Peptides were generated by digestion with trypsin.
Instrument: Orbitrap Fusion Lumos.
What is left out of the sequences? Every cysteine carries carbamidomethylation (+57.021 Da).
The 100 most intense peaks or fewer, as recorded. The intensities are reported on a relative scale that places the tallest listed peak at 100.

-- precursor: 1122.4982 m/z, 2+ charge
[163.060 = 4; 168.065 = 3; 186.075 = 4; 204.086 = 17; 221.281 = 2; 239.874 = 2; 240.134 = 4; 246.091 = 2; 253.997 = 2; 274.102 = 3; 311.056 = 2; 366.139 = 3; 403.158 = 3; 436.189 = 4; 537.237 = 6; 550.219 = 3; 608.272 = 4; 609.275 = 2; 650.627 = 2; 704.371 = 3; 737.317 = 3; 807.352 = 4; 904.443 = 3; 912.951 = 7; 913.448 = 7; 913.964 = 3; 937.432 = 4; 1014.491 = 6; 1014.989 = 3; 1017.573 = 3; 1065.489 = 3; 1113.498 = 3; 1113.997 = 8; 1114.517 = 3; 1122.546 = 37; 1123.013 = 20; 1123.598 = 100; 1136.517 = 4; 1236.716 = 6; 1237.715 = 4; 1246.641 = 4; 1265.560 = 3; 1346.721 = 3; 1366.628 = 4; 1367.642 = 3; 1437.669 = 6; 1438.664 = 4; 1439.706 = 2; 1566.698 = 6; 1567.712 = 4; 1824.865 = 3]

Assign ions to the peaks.
y3 436.189
y4 537.237
y5 608.272
y6 737.317
y8 937.432
y9 1065.489
y10 1136.517
y11 1265.560
y12 1366.628
y13 1437.669
y14 1566.698
b3 274.102
b5 550.219
b7 807.352
b4-H2O 403.158
prec-H2O²⁺ 1113.498
prec-NH3²⁺ 1113.997
y5 M+1 609.275
y12 M+1 1367.642
y13 M+1 1438.664
y14 M+1 1567.712

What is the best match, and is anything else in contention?
  DASFEKEATEAQSLEATCEK, 0.99